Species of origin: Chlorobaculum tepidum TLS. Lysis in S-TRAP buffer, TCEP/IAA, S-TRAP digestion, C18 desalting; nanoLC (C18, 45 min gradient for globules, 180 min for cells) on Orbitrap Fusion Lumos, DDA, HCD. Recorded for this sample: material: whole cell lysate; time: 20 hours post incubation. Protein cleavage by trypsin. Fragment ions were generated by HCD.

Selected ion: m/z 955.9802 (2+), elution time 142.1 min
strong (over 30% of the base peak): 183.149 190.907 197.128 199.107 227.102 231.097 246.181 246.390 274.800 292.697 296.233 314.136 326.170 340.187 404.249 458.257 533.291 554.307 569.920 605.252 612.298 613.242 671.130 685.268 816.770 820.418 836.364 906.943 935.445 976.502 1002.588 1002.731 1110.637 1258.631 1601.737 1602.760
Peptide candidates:
#1 VPLDNND[-18.0106]LIDTWEGTVK | fair
#2 VPLD[-18.0106]NNDLIDTWEGTVK | speculative
The doubt is over which residue is modified.
Species: Chlorobaculum tepidum
Labelled peaks for the first candidate: 197.128 b2, 820.418 y7, 935.445 y8, 1258.631 y11, 1601.737 y14, 326.170 internal-PLD, 533.291 y5, 404.249 y4, 976.502 b9, 246.181 y2